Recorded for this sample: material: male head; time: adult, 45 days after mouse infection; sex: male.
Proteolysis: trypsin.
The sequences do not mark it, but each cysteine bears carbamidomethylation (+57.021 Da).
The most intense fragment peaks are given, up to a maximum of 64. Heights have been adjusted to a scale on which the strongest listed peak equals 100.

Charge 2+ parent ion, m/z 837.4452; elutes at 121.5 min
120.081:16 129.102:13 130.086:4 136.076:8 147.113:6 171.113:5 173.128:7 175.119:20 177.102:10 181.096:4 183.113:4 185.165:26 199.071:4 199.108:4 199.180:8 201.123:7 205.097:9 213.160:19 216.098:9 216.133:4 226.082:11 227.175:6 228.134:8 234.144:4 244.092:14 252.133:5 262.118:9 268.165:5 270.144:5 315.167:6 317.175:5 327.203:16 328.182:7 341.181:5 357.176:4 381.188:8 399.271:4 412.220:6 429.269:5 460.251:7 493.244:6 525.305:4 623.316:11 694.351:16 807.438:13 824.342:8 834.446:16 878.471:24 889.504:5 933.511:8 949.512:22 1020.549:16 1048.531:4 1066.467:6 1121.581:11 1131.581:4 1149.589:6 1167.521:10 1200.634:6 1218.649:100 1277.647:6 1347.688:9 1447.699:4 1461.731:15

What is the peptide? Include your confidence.
VINEPTAAALAYGLDR (confidence 0.99)

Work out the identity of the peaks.
136.076 -> imm Y; 171.113 -> int GL; 175.119 -> y1; 181.096 -> int PT-H2O; 185.165 -> a2; 199.108 -> int PT; 213.160 -> b2; 216.098 -> int NE-CO; 226.082 -> int NE-H2O; 228.134 -> int IN; 244.092 -> int NE; 252.133 -> int PTA-H2O; 270.144 -> int PTA; 315.167 -> int TAAA; 327.203 -> b3; 341.181 -> int PTAA; 357.176 -> int INE; 412.220 -> int PTAAA; 460.251 -> y4; 525.305 -> int PTAAAL; 623.316 -> y5; 694.351 -> y6; 807.438 -> y7; 878.471 -> y8; 949.512 -> y9; 1020.549 -> y10; 1200.634 -> y12-H2O; 1218.649 -> y12; 1347.688 -> y13; 1461.731 -> y14
Probably mixed in: GFGFVTLESEDCVSK/2 at m/z 837.89, with 147.113 -> y1; 205.097 -> b2; 234.144 -> y2; 262.118 -> b3; 493.244 -> y4; 824.342 -> y7; 1066.467 -> y9; 1167.521 -> y10